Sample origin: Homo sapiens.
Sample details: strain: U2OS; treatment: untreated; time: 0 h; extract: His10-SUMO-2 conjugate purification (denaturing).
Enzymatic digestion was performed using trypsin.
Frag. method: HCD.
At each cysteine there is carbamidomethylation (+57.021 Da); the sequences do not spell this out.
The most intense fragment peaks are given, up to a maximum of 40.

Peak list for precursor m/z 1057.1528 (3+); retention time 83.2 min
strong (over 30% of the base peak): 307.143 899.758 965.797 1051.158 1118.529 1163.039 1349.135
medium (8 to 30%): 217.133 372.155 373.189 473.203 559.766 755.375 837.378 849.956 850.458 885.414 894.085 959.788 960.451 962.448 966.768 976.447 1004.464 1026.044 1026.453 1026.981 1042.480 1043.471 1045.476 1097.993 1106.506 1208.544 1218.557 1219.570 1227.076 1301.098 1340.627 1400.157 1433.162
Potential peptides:
1. [-17.0265]-QYPTPFQLQCHIESTHTPHEFSTICK, 0.90
Modified residues: cyclisation to pyroglutamate on the N-terminus
Molecular formula: C141H205N37O43S2
Calculated monoisotopic mass: 3168.4433 Da
Precursor mass error: -2.1 ppm
Explained intensity: 58%
Cleavages seen: 12 of 25
From protein: Zinc finger protein 280C (ZNF280C, Q8ND82)
Species: Homo sapiens
Precursor neutral mass: 3168.437 Da
Residues the ladder does not order: Q1-P3, P5-F6, H11-I12, E13-H16, P18-E20, F21-I24, C25-K26
Fragment ions:
1349.135: y22++
1118.529: y9+
307.143: y2+
1051.158: parent-H2O+++
1163.039: y19++
1219.570: y10+
1042.480: y17++
1026.453: b17++
473.203: b4+
373.189: int. PFQ
1227.076: y20++
1106.506: y18++
1097.993: y18-NH3++
837.378: y14++
372.155: b3+
1218.557: y20-NH3++
962.448: y16++
1340.627: y22-NH3++
559.766: y9++
755.375: y6+
1004.464: y8-NH3+
885.414: y15-NH3++